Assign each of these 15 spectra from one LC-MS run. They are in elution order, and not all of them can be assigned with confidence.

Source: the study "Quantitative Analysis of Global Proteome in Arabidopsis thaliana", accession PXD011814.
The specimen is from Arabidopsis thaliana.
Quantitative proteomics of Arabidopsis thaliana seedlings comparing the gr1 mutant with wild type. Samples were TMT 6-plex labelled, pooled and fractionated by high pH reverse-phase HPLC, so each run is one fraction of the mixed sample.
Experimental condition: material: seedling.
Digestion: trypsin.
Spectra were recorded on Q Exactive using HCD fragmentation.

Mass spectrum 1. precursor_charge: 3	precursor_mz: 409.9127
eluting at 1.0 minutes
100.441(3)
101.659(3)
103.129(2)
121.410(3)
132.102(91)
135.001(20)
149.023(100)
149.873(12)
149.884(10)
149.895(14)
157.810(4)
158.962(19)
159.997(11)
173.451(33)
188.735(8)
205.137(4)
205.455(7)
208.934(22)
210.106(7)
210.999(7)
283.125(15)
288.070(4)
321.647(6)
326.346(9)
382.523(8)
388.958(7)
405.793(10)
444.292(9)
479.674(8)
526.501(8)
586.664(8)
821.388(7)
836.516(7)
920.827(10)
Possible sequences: no reliable match

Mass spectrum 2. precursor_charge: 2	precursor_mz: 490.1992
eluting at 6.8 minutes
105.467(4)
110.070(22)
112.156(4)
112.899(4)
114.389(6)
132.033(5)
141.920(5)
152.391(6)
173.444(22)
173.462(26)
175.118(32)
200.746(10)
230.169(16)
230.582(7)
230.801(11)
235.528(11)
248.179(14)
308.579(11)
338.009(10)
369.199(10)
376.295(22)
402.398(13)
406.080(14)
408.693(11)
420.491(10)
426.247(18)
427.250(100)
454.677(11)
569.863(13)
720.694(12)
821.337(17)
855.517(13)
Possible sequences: not identified

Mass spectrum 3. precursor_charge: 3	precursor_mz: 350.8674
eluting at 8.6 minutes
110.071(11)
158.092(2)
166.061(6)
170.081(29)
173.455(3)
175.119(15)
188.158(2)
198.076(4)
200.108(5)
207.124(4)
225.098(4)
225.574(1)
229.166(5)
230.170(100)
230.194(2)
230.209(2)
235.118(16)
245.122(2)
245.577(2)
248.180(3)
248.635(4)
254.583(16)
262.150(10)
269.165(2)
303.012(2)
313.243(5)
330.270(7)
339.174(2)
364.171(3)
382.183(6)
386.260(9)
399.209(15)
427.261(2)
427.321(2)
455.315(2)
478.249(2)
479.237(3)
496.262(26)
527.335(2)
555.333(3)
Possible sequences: no reliable match

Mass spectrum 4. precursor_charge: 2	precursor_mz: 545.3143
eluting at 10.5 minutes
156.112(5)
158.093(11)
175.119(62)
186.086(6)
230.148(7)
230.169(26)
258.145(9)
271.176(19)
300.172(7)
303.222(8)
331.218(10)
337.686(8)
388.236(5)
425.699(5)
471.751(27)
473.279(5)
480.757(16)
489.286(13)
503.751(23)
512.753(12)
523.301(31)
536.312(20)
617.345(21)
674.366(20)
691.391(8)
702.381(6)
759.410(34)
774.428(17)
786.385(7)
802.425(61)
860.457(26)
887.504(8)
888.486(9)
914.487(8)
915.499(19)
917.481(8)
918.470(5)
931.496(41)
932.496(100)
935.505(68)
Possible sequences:
- (+229.16)-IEETGRR [uncertain]
Peaks accounted for:
175.119  y1+
759.410  b5+
230.169  tag ion
536.312  p-H2O++
915.499  b6+
489.286  y4+
158.093  y1-NH3+
331.218  y2+
887.504  a6+
702.381  b4+
388.236  y3+

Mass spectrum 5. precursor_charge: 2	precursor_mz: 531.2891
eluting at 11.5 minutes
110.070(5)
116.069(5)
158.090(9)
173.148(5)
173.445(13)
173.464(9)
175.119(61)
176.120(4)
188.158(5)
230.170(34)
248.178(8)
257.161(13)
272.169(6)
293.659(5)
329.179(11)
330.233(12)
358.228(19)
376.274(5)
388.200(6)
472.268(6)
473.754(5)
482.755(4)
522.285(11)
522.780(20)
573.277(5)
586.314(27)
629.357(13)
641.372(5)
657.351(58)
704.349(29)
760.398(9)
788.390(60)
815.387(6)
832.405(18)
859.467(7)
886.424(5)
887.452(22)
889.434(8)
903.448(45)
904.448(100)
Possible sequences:
- (+229.16)-QGGNAMVR [probable]
Explained intensity: 61%
Order not fixed by the main ion series: none
Peaks accounted for:
175.119  y1+
788.390  b6+
657.351  b5+
230.170  tag ion
704.349  y7+
586.314  b4+
887.452  b7+
522.780  p-NH3++
358.228  b1+
629.357  a5+
257.161  y2-NH3+
330.233  a1+
522.285  p-H2O++
158.090  y1-NH3+
760.398  a6+
859.467  a7+
472.268  b3+
388.200  y3-NH3+
573.277  y5-NH3+
176.120  y1+ 13C

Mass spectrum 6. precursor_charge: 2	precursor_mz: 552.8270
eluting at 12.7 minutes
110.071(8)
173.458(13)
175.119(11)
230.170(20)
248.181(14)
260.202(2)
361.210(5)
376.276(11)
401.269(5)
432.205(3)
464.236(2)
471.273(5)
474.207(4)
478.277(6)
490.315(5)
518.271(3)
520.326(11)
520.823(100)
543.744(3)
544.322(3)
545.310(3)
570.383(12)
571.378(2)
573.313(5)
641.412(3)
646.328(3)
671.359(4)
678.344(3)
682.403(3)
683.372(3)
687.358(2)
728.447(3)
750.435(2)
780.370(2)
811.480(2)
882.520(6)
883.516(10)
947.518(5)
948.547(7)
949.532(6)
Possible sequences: no peptide assigned

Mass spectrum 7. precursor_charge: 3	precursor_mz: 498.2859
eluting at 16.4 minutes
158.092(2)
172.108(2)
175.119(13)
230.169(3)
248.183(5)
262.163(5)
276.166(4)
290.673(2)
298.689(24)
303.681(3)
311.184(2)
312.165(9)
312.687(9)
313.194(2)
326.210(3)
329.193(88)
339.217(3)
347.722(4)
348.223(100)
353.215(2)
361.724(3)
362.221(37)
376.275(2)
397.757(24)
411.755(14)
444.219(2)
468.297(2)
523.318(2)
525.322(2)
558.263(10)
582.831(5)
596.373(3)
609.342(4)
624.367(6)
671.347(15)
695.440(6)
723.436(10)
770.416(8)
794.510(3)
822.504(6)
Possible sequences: not identified

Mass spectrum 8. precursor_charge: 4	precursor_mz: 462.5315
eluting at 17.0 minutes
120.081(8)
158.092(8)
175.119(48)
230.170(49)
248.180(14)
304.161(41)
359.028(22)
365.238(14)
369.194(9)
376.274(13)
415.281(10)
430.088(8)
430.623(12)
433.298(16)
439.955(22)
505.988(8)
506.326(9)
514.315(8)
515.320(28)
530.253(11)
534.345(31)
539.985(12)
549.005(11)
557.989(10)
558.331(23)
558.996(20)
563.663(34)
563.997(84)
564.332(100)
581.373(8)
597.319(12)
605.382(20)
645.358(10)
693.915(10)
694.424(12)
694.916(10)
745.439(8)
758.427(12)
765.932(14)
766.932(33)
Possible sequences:
- (+229.16)-LK(+229.16)EMK(+229.16)PEER [uncertain]
Peaks accounted for:
230.170  tag ion
175.119  y1+
304.161  y2+
515.320  b7+++
558.331  b8+++
439.955  b5+++
530.253  y4+
415.281  b3++
158.092  y1-NH3+

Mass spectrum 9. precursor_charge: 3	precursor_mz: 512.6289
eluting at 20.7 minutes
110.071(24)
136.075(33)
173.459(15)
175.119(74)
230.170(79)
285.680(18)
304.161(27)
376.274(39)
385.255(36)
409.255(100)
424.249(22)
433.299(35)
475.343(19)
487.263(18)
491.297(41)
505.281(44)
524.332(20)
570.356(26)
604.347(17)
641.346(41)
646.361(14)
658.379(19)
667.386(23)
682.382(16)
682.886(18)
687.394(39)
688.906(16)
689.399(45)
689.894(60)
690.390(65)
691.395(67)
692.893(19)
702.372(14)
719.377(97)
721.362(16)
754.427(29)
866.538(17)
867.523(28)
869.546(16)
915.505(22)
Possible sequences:
- (+229.16)-TSSVDLYRPLR [probable]
Explained intensity: 41%
Protein's organism: Arabidopsis thaliana
Order not fixed by the main ion series: T1-S3, L6-R8, P9-L10
Peaks accounted for:
409.255  y6++
719.377  b5+
230.170  tag ion
175.119  y1+
505.281  b3+
687.394  y5-NH3+
385.255  y3+
136.075  imm. Y
915.505  y7-NH3+
524.332  y4-NH3+
604.347  b4+

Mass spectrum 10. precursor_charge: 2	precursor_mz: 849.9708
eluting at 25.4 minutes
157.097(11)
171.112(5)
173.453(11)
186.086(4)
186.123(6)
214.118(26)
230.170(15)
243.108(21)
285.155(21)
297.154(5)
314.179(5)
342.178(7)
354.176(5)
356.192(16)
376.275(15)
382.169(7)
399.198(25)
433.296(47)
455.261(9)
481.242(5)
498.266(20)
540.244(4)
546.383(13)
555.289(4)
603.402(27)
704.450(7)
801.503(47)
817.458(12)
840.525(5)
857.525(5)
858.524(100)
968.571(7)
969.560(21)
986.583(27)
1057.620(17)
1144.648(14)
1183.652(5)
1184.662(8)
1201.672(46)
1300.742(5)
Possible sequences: none found

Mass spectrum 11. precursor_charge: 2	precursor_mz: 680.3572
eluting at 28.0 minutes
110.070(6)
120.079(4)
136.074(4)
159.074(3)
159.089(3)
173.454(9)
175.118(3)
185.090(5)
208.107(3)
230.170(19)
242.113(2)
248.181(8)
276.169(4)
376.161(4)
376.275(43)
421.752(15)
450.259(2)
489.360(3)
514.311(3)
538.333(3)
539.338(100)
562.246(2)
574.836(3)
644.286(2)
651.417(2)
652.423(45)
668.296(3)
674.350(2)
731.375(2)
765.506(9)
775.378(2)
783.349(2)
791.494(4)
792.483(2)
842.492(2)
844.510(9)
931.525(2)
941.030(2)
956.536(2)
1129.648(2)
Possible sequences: none found

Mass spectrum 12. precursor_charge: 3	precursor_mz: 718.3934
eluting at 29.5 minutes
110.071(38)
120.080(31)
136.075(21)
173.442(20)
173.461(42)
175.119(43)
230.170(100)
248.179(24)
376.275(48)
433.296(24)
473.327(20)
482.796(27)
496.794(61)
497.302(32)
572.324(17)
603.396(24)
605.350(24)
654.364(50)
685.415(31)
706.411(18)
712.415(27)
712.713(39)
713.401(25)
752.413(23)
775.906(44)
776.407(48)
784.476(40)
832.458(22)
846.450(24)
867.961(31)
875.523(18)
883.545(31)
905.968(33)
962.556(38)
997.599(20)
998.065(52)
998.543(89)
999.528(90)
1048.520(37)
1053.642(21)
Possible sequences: unidentified

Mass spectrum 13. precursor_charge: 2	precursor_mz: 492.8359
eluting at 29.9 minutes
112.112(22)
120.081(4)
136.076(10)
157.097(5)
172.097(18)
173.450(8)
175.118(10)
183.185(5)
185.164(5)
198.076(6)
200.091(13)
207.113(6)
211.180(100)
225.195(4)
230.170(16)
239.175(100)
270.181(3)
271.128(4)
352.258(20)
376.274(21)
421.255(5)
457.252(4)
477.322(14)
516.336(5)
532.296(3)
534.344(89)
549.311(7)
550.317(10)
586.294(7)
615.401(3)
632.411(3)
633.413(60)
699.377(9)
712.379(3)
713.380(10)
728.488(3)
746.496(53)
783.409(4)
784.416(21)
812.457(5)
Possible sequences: none found

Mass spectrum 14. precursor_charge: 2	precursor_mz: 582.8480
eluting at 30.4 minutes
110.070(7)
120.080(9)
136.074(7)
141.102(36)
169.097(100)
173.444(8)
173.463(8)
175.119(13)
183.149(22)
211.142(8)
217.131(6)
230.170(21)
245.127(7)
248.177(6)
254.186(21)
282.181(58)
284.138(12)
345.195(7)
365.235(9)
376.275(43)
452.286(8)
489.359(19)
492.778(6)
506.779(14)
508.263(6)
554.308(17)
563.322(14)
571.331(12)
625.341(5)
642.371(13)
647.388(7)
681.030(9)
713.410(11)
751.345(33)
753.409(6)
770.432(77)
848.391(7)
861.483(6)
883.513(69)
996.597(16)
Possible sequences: no confident match

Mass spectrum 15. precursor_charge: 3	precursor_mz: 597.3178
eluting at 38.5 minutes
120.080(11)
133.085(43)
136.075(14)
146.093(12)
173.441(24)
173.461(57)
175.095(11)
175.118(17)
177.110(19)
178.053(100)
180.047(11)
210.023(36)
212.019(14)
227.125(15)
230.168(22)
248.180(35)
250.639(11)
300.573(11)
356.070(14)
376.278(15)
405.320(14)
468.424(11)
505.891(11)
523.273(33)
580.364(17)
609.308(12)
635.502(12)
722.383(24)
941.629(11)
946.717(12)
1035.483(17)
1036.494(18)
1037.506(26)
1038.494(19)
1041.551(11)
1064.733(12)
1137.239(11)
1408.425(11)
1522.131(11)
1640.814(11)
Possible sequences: no reliable match